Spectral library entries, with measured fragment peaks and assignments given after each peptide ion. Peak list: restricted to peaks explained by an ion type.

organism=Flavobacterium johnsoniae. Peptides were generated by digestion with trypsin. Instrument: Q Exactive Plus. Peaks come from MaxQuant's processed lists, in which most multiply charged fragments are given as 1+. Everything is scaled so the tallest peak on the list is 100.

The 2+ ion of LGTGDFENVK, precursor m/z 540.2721
84.0450 : 9 <Imm-E-H2O>
84.0813 : 8 <Imm-K-NH3>
86.0969 : 100 <Imm-L/I>
120.0808 : 29 <Imm-F>
129.1023 : 15 <y1-H2O>
130.0862 : 8 <y1-NH3>
131.0815 : 5 <internal-GT-CO>
141.0658 : 6 <internal-GT-H2O>
143.1178 : 9 <a2>
147.1127 : 15 <y1>
159.0762 : 13 <internal-GT>
171.1126 : 24 <b2>
246.1811 : 5 <y2>
249.1230 : 15 <internal-FE-CO>
256.0925 : 4 <internal-TGD-H2O>
272.1599 : 4 <b3>
274.1028 : 3 <internal-TGD>
277.1176 : 7 <internal-FE>
360.2234 : 12 <y3>
489.2671 : 11 <y4>
636.3351 : 27 <y5>
751.3605 : 19 <y6>
808.3819 : 45 <y7>
891.4216 : 11 <y8-H2O>
909.4298 : 20 <y8>
948.4410 : 88 <y9-H2O>
966.4510 : 50 <y9>
Estimated confidence: secure